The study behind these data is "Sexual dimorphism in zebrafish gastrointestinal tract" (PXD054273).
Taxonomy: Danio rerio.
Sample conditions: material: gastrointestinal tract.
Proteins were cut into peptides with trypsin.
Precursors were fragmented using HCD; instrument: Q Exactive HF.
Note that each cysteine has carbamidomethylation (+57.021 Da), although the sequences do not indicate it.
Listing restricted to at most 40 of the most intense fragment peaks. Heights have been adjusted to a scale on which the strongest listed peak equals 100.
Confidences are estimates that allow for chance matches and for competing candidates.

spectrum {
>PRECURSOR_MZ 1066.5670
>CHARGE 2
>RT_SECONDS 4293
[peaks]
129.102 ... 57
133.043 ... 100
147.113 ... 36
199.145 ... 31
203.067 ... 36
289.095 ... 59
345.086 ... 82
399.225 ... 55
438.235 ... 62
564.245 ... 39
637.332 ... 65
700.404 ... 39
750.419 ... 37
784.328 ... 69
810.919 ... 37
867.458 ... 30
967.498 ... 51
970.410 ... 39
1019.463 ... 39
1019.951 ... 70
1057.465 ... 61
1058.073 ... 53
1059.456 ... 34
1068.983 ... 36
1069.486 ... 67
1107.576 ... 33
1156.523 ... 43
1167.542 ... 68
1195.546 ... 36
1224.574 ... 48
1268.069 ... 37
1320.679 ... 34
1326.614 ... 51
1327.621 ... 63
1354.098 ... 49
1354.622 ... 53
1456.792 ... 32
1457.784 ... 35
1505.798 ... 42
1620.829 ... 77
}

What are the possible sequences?
VVAELN(+0.98)GKNVEEVIAQGFSK
Estimated confidence: secure

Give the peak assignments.
  129.102 y1-H2O+
  147.113 y1+
  199.145 b2+
  399.225 b4+
  438.235 y4+
  637.332 y6+
  750.419 y7+
  810.919 y15++
  867.458 y16++
  967.498 y18++
  1107.576 y10+
  1320.679 y12+
  1505.798 y14+
  1620.829 y15+

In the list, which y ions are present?
y1, y4, y6, y7, y10, y12, y14, y15, y16 and y18.

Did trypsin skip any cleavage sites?
Yes, 1; the enzyme did not cut after K8.